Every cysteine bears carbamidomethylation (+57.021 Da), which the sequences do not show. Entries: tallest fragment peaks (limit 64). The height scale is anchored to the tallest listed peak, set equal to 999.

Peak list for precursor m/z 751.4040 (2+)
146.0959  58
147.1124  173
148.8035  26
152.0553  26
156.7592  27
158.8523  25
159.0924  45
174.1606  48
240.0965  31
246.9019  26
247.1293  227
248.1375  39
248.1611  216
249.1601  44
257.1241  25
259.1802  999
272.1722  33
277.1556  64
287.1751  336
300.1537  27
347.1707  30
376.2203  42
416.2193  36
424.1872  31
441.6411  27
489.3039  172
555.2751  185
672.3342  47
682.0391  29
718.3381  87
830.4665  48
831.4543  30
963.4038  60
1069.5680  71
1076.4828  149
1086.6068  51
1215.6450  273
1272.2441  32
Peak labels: y1 at 147.1124, y5 at 489.3039, y11 at 1086.6068, b4 at 416.2193, y11-NH3 at 1069.5680
Ranked matches:
1) KSEAPPAFGQSGVVK 0.60
2) anything else 0.40
Observed mass: 1500.793 Da

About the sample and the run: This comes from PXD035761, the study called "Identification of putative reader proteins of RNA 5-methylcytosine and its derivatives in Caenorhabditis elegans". Source species: Caenorhabditis elegans. Conditions of this sample: material: whole worm lysate, RNA bait pulldown; time: gravid adult; medium: NGM plates with E. coli HB101. For digestion, trypsin was used. MS/MS acquired on Q Exactive. Charge deconvolution was applied to those fragments whose charge was readable.